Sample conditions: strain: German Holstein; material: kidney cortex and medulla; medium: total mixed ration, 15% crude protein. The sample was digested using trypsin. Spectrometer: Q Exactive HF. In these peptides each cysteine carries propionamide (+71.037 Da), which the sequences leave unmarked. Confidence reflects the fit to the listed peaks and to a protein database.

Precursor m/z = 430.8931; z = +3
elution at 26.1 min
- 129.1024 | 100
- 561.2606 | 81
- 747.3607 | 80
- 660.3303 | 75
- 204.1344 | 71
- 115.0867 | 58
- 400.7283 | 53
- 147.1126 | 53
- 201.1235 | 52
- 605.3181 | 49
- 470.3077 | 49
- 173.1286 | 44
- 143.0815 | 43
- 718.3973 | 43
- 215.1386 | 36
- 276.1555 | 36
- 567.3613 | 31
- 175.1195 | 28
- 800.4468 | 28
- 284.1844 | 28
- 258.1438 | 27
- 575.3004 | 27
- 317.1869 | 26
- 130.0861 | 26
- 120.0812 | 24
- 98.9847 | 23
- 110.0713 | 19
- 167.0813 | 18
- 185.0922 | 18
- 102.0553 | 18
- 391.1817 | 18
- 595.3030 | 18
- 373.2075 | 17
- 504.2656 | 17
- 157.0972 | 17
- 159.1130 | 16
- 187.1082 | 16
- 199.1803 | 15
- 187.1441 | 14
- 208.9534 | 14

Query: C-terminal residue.
Lysine, symbol K.

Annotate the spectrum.
129.1024 y(1)-H2O | 400.7283 y(7) 2+ | 147.1126 y(1) | 276.1555 y(2) | 800.4468 y(7) | 258.1438 y(2)-H2O | 575.3004 y(5) | 130.0861 y(1)-NH3 | 185.0922 b(2)-CH4SO | 102.0553 imm(E) | 595.3030 y(10) 2+

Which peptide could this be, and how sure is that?
TM[Oxidation]EIPKDALEK
Confidence: firm, 99%
Other candidates: none close